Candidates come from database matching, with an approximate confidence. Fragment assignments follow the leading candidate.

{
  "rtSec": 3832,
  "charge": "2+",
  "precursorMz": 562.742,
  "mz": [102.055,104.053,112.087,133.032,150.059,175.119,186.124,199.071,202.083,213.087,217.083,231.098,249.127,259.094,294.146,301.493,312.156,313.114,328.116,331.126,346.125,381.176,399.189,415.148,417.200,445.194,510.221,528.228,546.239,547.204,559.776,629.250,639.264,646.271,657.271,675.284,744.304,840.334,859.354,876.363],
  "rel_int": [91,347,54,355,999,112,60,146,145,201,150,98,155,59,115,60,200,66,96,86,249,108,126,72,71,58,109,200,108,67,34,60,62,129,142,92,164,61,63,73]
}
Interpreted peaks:
150.059,y1 +M
249.127,y2 +V
231.098,b2 +ET
417.200,b4 +VS
546.239,b5 +E
675.284,b6 +E
876.363,b8 +SN
213.087,b2-H2O
312.156,b3-H2O
399.189,b4-H2O
528.228,b5-H2O
657.271,b6-H2O
744.304,b7-H2O
102.055,a1
199.071,int(SE-H2O)
202.083,int(SN)
217.083,int(SE)
259.094,int(EE)
313.114,int(ESN-H2O)
328.116,int(SEE-H2O)
331.126,int(ESN)
346.125,int(SEE)
445.194,int(VSEE)
104.053,Imm-M
Candidates: {"ETVSEESNVM": "99%"}
PTMs: none; Chemical formula: C44H73N11O21S; Theoretical neutral mass: 1123.4703 Da; Explained intensity: 73%; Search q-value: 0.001; Source protein: Elongation factor 2 (EEF2, Q90705); Location: 581-590; Observed mass: 1123.469 Da; Peptide ends: one end was not made by the enzyme; Residues the ladder does not order: E1-T2, V3-S4, S7-N8

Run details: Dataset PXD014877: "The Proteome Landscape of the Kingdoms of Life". Sample conditions: organism: Gallus gallus; fraction: high-pH fraction 7. Proteins were subjected to digestion with trypsin. The peptide ions were fragmented by HCD; the mass spectrometer was Q Exactive.